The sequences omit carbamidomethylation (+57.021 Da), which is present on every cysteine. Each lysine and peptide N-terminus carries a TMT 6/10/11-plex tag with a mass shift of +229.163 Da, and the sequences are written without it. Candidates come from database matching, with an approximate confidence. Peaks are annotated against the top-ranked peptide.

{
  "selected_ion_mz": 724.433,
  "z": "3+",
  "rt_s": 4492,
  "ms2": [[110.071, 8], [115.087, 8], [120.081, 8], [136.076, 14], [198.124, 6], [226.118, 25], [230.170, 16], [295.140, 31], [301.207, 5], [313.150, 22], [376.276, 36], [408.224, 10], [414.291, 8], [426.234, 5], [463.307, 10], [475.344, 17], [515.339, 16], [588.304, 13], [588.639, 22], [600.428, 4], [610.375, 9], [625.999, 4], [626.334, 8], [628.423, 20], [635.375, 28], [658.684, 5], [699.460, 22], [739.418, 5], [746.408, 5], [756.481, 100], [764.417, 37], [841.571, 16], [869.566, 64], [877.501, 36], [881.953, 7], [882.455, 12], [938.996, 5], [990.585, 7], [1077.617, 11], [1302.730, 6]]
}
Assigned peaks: 376.276 y1 +K, 475.344 y2 +V, 635.375 y3 +C, 764.417 y4 +E, 877.501 y5 +I, 990.585 y6 +I, 1077.617 y7 +S, 1302.730 y9 +PQ, 301.207 b1 +A, 414.291 b2 +I, 515.339 b3 +T, 628.423 b4 +I, 699.460 b5 +A, 756.481 b6 +G, 869.566 b7 +I, 746.408 y4-H2O, 600.428 a4, 841.571 a7, 198.124 internal PQ-CO, 226.118 internal PQ, 295.140 internal PQS-H2O, 313.150 internal PQS, 426.234 internal IPQS, 230.170 tag ion
Plausible peptides:
#1 AITIAGIPQSIIECVK: near certain, 99%
Molecular formula: C92[13C]8H173N21[15N]2O27S
Cleavages seen: 14 of 15
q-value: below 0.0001
Measured neutral mass: 2170.277 Da
Residues whose order the peaks leave open: P8-Q9

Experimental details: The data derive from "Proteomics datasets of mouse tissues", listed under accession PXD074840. The analysed material came from Mus musculus. The enzyme used for digestion was trypsin. The mass spectrometer used was Orbitrap Exploris 240, with HCD as the fragmentation method.